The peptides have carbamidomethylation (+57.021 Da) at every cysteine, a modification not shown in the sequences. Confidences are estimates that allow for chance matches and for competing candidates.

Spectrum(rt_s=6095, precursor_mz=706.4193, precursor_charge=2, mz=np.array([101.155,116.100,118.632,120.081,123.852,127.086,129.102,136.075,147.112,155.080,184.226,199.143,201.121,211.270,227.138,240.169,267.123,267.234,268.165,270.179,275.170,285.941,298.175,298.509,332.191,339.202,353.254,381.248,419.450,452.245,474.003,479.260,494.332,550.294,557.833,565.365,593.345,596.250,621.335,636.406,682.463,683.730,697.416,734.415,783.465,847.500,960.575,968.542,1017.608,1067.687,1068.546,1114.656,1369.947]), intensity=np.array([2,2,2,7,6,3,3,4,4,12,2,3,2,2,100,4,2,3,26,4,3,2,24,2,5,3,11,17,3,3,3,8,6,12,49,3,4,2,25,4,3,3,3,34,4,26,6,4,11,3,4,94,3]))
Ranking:
#1 (+42.01)-ALAPGLILAAFGGAK	confident
Formula: C67H110N16O17
Error: +0.4 ppm
Intensity explained: 86%
Bond coverage: 12 of 14
Protein's organism: Marchantia polymorpha
Annotated peaks: 147.112 = y1 | 275.170 = y3 | 332.191 = y4 | 479.260 = y5 | 550.294 = y6 | 621.335 = y7 | 734.415 = y8 | 847.500 = y9 | 960.575 = y10 | 1017.608 = y11 | 1114.656 = y12 | 557.833 = y12²⁺ | 593.345 = y13²⁺ | 227.138 = b2 | 298.175 = b3 | 452.245 = b5 | 129.102 = y1-H2O | 201.121 = y2-NH3 | 199.143 = a2 | 270.179 = a3 | 697.416 = parent-H2O²⁺ | 127.086 = int(PG-CO) | 155.080 = int(PG) | 268.165 = int(PGL) | 339.202 = int(LAPG) | 381.248 = int(PGLI) | 494.332 = int(PGLIL) | 565.365 = int(PGLILA) | 120.081 = immonium F

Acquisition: The sample is from Marchantia polymorpha. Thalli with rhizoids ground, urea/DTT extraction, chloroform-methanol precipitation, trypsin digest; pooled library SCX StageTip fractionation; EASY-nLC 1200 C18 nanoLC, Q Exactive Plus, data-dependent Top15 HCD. Sample conditions: run type: fraction series; material: thallus with rhizoids; pooled conditions: Tak-1, Tak-2, Mpfer-1, Mpmri-1; extract: strong cation exchange fractionation; fraction: SCX fraction 7. Enzyme used for proteolysis: trypsin. Acquired on Q Exactive Plus with HCD.